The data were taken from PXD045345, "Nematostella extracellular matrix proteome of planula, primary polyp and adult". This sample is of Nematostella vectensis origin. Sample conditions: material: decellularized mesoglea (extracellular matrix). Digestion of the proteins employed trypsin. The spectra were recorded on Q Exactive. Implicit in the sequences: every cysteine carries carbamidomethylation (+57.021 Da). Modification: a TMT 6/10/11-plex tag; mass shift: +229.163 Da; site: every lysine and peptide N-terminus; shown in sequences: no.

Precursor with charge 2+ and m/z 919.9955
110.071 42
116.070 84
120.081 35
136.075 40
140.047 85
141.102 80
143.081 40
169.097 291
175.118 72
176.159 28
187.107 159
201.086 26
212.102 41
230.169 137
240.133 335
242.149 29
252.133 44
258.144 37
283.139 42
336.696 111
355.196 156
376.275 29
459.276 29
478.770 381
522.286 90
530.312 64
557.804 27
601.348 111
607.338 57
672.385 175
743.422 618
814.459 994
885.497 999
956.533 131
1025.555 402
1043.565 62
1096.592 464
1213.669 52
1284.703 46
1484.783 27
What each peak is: 116.070 = y1 +P; 187.107 = y2 +A; 258.144 = y3 +A; 355.196 = y4 +P; 459.276 = b3 +SAA; 530.312 = b4 +A; 601.348 = b5 +A; 672.385 = b6 +A; 743.422 = b7 +A; 814.459 = b8 +A; 885.497 = b9 +A; 956.533 = b10 +A; 1043.565 = b11 +S; 1213.669 = b13 +AV; 1284.703 = b14 +A; 1484.783 = b16 +AE; 169.097 = y2-H2O; 240.133 = y3-H2O; 1025.555 = b11-H2O; 1096.592 = b12-H2O; 143.081 = internal-AA; 201.086 = internal-AE; 242.149 = internal-AVA; 230.169 = cleaved tag
Likeliest peptide: SAAAAAAAAASAVAAEPAAP (0.99)
Chemical formula: C76[13C]4H132N21[15N]O27
Intensity explained: 82%
Backbone bonds with an ion: 15 of 19
From protein: Small ribosomal subunit protein uS5 (NEMVEDRAFT_v1g178799, A7RJJ7)
Precursor neutral mass: 1837.976 Da
Peptide ends: one end was not made by the enzyme
Stretches of unproven order: S1-A3, A12-V13, A15-E16